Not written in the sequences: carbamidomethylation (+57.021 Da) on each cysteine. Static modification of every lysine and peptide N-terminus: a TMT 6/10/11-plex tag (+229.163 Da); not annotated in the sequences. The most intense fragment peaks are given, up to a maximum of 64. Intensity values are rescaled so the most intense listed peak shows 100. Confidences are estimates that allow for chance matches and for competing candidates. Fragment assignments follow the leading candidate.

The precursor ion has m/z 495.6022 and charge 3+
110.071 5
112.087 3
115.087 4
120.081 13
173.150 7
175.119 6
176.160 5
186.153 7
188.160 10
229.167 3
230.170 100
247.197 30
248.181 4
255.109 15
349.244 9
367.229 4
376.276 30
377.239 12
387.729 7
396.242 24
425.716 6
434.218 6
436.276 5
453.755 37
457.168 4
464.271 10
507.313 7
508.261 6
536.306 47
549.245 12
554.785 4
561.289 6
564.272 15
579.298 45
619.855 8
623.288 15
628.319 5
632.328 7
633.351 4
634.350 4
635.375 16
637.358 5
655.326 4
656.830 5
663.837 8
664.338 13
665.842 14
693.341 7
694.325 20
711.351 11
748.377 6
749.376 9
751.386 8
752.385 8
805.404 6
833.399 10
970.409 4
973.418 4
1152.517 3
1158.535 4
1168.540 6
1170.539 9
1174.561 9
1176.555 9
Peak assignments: Imm-R-NH3 112.087; Imm-F 120.081; whole tag 230.170; a1 349.244; y1 376.276; b1 377.239; y4-NH3(2+) 387.729; y4(2+) 396.242; b5(2+) 425.716; a2 436.276; y5(2+) 453.755; b2 464.271; y2 536.306; y7(2+) 554.785; b3-H2O 561.289; b3 579.298; y3 635.375; b4 694.325; b5-NH3 833.399
Proposed peptide: FSDDRVCK, firm, 99%
Modifications: only the fixed ones
Chemical formula: C58[13C]8H107N15[15N]2O19S
Monoisotopic mass: 1483.7859 Da
Explained intensity: 54%
Cleavages seen: 7 of 7
Observed mass: 1483.785 Da
Residues the ladder does not order: none

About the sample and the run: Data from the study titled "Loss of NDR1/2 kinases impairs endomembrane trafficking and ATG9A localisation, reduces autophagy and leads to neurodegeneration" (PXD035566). The sample was prepared from Mus musculus. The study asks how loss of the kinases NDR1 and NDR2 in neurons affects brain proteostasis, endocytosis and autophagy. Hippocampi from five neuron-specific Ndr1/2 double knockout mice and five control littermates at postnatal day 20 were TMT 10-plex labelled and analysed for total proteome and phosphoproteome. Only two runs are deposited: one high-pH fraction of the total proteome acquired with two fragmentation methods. The sample: strain: C57BL/6J background; material: hippocampus; time: postnatal day 20; extract: total proteome (phospho-enrichment flow-through), high-pH reversed-phase fraction; tmt mix: 5 control and 5 Ndr1/2 double knockout hippocampi; fraction: high-pH fraction 4. Peptides were produced with trypsin as the protease. The instrument was Orbitrap Eclipse, and the fragmentation method was HCD.